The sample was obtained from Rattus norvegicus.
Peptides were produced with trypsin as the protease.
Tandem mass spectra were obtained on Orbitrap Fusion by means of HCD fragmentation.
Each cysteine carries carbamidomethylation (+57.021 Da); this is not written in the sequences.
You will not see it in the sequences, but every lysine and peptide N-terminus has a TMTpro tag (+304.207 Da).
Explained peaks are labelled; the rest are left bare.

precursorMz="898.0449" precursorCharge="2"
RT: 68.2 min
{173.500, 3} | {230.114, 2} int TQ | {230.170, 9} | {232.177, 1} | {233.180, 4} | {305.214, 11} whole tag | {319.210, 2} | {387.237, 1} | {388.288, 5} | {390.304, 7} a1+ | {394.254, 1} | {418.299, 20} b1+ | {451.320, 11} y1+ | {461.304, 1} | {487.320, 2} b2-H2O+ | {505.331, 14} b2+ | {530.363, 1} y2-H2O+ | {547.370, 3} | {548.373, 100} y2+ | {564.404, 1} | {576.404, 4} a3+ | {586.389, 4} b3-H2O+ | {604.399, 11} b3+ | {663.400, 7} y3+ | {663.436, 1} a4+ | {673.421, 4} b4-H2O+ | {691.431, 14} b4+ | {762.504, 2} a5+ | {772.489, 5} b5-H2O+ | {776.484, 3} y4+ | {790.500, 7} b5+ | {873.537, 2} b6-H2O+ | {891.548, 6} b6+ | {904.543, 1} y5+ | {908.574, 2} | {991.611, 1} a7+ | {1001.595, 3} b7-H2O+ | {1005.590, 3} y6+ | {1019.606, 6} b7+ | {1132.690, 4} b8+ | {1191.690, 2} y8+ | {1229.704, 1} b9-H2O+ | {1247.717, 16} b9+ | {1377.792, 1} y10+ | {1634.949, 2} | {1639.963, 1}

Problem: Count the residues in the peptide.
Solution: Residue count: 11.

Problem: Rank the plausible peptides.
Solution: LSVSVTQLDPK
How sure: 0.99

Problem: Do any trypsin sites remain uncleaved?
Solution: Count: 0.